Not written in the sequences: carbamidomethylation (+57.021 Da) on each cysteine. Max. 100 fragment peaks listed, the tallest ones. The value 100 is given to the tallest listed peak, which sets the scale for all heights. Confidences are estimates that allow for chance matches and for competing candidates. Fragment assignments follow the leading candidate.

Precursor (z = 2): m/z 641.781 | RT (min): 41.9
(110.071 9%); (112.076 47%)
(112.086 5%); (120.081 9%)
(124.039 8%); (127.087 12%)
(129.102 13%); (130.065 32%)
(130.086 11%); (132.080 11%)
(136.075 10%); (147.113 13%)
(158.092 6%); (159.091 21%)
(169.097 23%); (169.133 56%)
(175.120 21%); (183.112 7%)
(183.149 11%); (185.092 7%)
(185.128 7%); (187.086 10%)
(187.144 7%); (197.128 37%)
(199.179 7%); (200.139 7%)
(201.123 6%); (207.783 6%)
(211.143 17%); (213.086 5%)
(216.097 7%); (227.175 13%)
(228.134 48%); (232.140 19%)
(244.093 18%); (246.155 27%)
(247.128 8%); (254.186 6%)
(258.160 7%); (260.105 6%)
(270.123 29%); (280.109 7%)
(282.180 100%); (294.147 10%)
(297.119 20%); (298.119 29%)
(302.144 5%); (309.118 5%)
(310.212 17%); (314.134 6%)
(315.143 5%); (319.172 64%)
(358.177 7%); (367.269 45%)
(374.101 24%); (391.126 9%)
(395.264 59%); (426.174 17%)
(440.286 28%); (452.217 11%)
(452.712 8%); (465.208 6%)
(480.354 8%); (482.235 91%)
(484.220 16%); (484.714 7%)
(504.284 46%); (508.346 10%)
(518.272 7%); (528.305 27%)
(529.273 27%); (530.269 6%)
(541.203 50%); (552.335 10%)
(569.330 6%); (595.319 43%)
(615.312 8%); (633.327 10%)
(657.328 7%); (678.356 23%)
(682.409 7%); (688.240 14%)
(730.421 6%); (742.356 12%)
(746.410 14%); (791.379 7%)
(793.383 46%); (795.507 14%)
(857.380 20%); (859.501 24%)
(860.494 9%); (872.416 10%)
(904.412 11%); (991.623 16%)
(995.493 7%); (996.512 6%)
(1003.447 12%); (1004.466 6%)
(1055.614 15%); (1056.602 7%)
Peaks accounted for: y(1) +R at 175.120 | y(2) +G at 232.140 | y(3) +S at 319.172 | y(4) +Y at 482.235 | y(5) +I at 595.319 | y(6) +M[+15.9949] at 742.356 | y(7) +D at 857.380 | b(2) +[-17.0265]-QW at 298.119 | b(3) +Q at 426.174 | b(4) +D at 541.203 | b(5) +M[+15.9949] at 688.240 | y(1)-17 at 158.092 | y(3)-17 at 302.144 | y(4)-17 at 465.208 | y(6)-64 at 678.356 | y(7)-64 at 793.383 | y(8)-18^2 at 484.220 | y(8)-17^2 at 484.714 | b(2)-18 at 280.109 | a(2) at 270.123 | int(QDM[+15.9949]) at 391.126 | immonium R-17 at 112.086 | immonium Y at 136.075 | immonium W at 159.091
Possible identities: {"[-17.0265]-QWQDM[+15.9949]IYSGR": "99%"}
PTMs: cyclisation to pyroglutamate on the N-terminus and oxidation on M5 | Formula: C56H79N15O18S | Theoretical neutral mass: 1281.5448 Da | Explained intensity: 32% | Bond coverage: 8 of 9 | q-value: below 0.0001 | Measured neutral mass: 1281.547 Da

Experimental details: Proteins were cut into peptides with trypsin. Fragmentation was carried out by HCD, with Q Exactive as the instrument.